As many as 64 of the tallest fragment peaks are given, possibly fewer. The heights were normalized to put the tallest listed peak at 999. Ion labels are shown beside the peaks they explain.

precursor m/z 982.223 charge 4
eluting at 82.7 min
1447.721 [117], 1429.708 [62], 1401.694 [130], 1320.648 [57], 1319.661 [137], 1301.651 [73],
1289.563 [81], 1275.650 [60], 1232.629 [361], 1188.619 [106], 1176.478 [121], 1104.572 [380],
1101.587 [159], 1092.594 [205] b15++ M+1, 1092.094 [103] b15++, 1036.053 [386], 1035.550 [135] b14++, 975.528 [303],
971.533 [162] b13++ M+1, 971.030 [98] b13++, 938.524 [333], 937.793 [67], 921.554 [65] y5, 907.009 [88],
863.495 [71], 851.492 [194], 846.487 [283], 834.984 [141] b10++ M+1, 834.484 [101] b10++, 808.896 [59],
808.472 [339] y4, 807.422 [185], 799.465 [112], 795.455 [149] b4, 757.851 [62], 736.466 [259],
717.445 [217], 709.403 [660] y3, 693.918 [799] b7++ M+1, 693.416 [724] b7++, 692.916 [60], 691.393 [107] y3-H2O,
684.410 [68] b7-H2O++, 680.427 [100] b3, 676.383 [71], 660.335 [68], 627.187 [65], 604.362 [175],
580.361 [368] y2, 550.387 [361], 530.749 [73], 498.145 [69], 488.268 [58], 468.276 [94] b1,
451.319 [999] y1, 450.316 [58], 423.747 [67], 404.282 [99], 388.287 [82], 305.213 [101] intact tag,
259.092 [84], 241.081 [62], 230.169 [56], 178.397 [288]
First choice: (+304.21)-YLVDGTK(+304.21)PNAGSEEIS(+79.97)S(+79.97)EDDELVEEK(+304.21)
ID confidence: 98%
Next best: none
Bond coverage: 13 of 25; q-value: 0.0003; From protein: Protein AATF (AATF, Q9NY61); Measured neutral mass: 3924.863 Da

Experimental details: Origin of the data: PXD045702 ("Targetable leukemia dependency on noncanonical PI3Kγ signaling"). Taxon: Homo sapiens. The sample: extract: phosphopeptide enrichment (Fe-NTA). Proteins were proteolysed with trypsin. The instrument was Orbitrap Fusion Lumos, and the fragmentation method was HCD.